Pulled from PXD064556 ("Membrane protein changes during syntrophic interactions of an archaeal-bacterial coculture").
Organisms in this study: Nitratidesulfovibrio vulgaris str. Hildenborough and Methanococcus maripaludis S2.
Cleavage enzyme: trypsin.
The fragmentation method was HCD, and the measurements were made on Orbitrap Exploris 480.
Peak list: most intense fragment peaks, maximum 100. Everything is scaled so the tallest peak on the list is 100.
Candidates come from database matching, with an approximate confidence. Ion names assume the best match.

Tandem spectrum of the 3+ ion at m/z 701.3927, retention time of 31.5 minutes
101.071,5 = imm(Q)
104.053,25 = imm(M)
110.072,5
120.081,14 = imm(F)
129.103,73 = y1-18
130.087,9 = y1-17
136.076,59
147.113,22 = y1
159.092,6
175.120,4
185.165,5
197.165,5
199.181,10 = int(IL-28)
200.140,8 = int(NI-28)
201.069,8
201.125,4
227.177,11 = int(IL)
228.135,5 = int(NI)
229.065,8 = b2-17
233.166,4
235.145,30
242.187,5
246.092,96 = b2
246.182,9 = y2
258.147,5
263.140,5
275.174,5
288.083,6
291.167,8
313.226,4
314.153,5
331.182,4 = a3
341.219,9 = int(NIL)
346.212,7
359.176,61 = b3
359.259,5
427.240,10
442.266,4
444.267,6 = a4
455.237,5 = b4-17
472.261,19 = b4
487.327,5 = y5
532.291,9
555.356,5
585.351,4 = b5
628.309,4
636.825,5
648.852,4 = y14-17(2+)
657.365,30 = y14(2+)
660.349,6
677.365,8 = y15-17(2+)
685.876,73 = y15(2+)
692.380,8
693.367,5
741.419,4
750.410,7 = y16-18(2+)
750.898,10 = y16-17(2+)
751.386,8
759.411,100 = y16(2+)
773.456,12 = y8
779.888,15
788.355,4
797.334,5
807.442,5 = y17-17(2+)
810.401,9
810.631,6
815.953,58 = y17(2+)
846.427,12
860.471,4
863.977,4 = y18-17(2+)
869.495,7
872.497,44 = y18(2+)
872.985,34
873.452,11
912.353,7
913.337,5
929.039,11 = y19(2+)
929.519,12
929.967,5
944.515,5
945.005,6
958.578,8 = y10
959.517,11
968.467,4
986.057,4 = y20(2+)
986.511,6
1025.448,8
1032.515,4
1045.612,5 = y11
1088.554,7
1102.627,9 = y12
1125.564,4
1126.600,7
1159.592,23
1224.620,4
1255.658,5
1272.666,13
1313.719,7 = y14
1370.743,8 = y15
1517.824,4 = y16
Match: MNILIFGPNGSGKGTQGALVK (99%)
Mods: none; Formula: C93H156N26O27S; Theoretical neutral mass: 2101.1354 Da; Precursor error: +9.9 ppm; Bond coverage: 14 of 20; Protein: Adenylate kinase (adk, Q72AR0); Location: 1-21; Precursor neutral mass: 2101.156 Da; Order not shown by the fragments: P8-N9, G12-K13, G14-Q16, G17-L19